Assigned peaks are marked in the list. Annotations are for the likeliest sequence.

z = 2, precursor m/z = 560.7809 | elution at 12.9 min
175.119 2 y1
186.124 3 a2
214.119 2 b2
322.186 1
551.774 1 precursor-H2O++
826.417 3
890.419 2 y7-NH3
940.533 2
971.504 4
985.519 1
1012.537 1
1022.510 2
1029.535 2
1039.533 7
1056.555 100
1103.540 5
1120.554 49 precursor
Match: NVAERM(+15.99)QTR, probability 0.90
Modifications: oxidation on M6; Precursor error: +1.6 ppm; Explained intensity: 31%; Bonds covered: 2 of 8; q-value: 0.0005; Protein's organism: Homo sapiens; Precursor neutral mass: 1119.547 Da

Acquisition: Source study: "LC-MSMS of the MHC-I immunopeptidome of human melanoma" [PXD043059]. Organism of origin: Homo sapiens. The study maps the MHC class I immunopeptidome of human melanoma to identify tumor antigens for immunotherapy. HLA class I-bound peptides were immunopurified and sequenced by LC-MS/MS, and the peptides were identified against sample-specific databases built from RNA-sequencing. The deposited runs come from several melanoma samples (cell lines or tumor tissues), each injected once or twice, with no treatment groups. Experimental condition: extract: MHC class I immunoprecipitated peptides. The analysis was done without digesting the sample with a protease. Instrument = orbitrap.